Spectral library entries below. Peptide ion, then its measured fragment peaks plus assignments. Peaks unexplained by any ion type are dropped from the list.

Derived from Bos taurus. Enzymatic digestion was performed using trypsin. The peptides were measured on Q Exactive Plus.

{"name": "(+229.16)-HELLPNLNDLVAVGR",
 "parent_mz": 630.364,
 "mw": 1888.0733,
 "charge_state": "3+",
 "ms2": [[102.055, 123, "immonium E"], [110.071, 415, "immonium H"], [112.087, 92, "immonium R-17"], [158.092, 131, "y1-17"], [171.113, 126, "internal VA"], [175.119, 326, "y1"], [183.149, 101, "internal LP-28"], [184.108, 155, "internal PN-28"], [211.144, 63, "internal LP"], [212.102, 632, "internal PN"], [215.113, 134, "y2-17"], [228.134, 50, "internal NL"], [230.076, 78, "internal ND"], [230.170, 999, "tag ion"], [232.140, 119, "y2"], [248.639, 158, "b2(2+)"], [305.182, 194, "b3(2+)"], [314.182, 65, "y3-17"], [325.187, 148, "internal LPN"], [331.209, 111, "y3"], [339.234, 88, "a1"], [343.160, 89, "internal LND"], [361.722, 65, "b4(2+)"], [367.229, 311, "b1"], [385.220, 59, "y4-17"], [402.245, 342, "y4"], [468.278, 120, "a2"], [496.271, 816, "b2"], [501.313, 292, "y5"], [554.254, 90, "internal PNLND"], [581.355, 98, "a3"], [609.354, 801, "b3"], [614.394, 302, "y6"], [638.339, 57, "b9(2+)"], [694.447, 100, "a4"], [722.441, 699, "b4"], [729.421, 168, "y7"], [826.439, 69, "y8-17"], [843.461, 276, "y8"], [933.527, 120, "b6"], [956.550, 105, "y9"], [1070.583, 95, "y10"]]}
Chance of being right: 0.99

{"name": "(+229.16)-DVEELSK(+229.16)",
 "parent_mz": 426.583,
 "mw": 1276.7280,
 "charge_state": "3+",
 "ms2": [[102.055, 396, "immonium E"], [223.152, 16, "y2-18(2+)"], [230.170, 519, "tag ion"], [232.157, 30, "y2(2+)"], [317.203, 20, "a1"], [345.196, 426, "b1"], [359.249, 11, "y1-17"], [376.275, 525, "y1"], [416.270, 194, "a2"], [444.264, 372, "b2"], [463.307, 999, "y2"], [545.312, 135, "a3"], [555.297, 10, "b3-18"], [558.382, 30, "y3-18"], [573.307, 621, "b3"], [576.392, 111, "y3"], [674.354, 204, "a4"], [684.341, 26, "b4-18"], [687.419, 19, "y4-18"], [702.349, 499, "b4"], [705.431, 22, "y4"]]}
Chance of being right: 0.99

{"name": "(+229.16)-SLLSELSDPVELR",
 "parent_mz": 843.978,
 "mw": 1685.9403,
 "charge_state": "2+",
 "ms2": [[102.055, 20, "immonium E"], [112.087, 32, "immonium R-17"], [158.092, 78, "y1-17"], [169.133, 120, "internal PV-28"], [173.128, 55, "internal LS-28"], [175.119, 253, "y1"], [183.113, 26, "internal LS-18"], [197.128, 113, "internal PV"], [201.124, 37, "internal LS"], [215.139, 22, "internal EL-28"], [230.170, 367, "tag ion"], [243.133, 20, "internal EL"], [271.175, 56, "y2-17"], [288.202, 305, "y2"], [317.202, 198, "b1"], [326.171, 101, "internal PVE"], [402.291, 89, "a2"], [412.274, 17, "b2-18"], [430.286, 175, "b2"], [439.251, 18, "internal PVEL"], [515.374, 21, "a3"], [543.374, 125, "b3"], [596.342, 60, "y5-17"], [612.390, 20, "b4-18"], [613.365, 999, "y5"], [630.400, 86, "b4"], [731.453, 42, "a5"], [741.431, 22, "b5-18"], [759.442, 135, "b5"], [815.433, 22, "y7"], [834.969, 32, "prec-18(2+)"], [872.529, 70, "b6"], [928.512, 33, "y8"], [959.560, 27, "b7"], [1056.571, 30, "b8-18"], [1057.561, 23, "y9"], [1074.587, 352, "b8"], [1144.577, 53, "y10"], [1257.654, 36, "y11"], [1270.704, 17, "b10"], [1370.746, 25, "y12"]]}
Chance of being right: 0.99

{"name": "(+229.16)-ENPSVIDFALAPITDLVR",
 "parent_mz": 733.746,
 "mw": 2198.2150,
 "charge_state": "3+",
 "ms2": [[120.081, 999, "immonium F"], [157.134, 20, "internal AL-28"], [169.098, 33, "internal AP"], [175.119, 158, "y1"], [183.149, 92, "internal PI-28"], [185.128, 33, "internal AL"], [191.117, 33, "internal FA-28"], [201.123, 21, "internal ID-28"], [211.144, 56, "internal PI"], [219.111, 22, "internal FA"], [229.118, 100, "internal ID"], [230.170, 174, "tag ion"], [235.107, 61, "internal DF-28"], [263.102, 49, "internal DF"], [312.190, 41, "internal PIT"], [328.184, 48, "internal VID"], [330.166, 37, "internal ITD"], [334.137, 43, "internal DFA"], [359.210, 68, "b1"], [387.270, 178, "y3"], [407.244, 42, "y7(2+)"], [427.217, 91, "internal PITD"], [473.253, 163, "b2"], [502.289, 21, "y4"], [540.304, 34, "internal PITDL"], [552.299, 29, "b3-18"], [603.345, 85, "y5"], [639.327, 190, "b4-18"], [657.340, 147, "b4"], [716.430, 61, "y6"], [728.413, 52, "a5"], [738.396, 33, "b5-18"], [756.405, 303, "b5"], [813.481, 485, "y7"], [869.479, 59, "b6"], [884.520, 171, "y8"], [984.517, 348, "b7"], [997.602, 121, "y9"], [1068.637, 69, "y10"], [1131.572, 43, "b8"], [1202.607, 68, "b9"]]}
Chance of being right: 0.99

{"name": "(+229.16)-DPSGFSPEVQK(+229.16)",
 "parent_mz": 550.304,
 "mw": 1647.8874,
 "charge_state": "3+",
 "ms2": [[101.071, 47, "immonium Q"], [102.055, 79, "immonium E"], [120.081, 863, "immonium F"], [157.097, 93, "internal PS-28"], [167.081, 104, "internal PS-18"], [185.092, 127, "internal PS"], [199.107, 458, "internal PE-28"], [217.096, 31, "internal FS-18"], [224.102, 32, "internal PSG-18"], [227.102, 641, "internal PE"], [230.170, 999, "tag ion"], [235.107, 34, "internal FS"], [242.113, 41, "internal PSG"], [244.156, 66, "y2-17(2+)"], [314.133, 72, "internal SPE"], [326.171, 72, "internal PEV"], [345.196, 637, "b1"], [376.275, 933, "y1"], [406.247, 39, "y5-18(2+)"], [415.251, 121, "y5(2+)"], [442.247, 32, "b2"], [486.323, 82, "y2-18"], [487.307, 219, "y2-17"], [501.287, 71, "a3"], [504.333, 775, "y2"], [511.272, 41, "b3-18"], [529.280, 140, "b3"], [558.307, 83, "a4"], [568.294, 40, "b4-18"], [586.302, 595, "b4"], [603.401, 466, "y3"], [705.375, 381, "a5"], [714.433, 85, "y4-18"], [732.448, 195, "y4"], [733.365, 363, "b5"], [792.407, 171, "a6"], [802.388, 178, "b6-18"], [820.402, 350, "b6"], [829.494, 156, "y5"], [1018.501, 43, "a8"], [1046.500, 98, "b8"]]}
Chance of being right: 0.99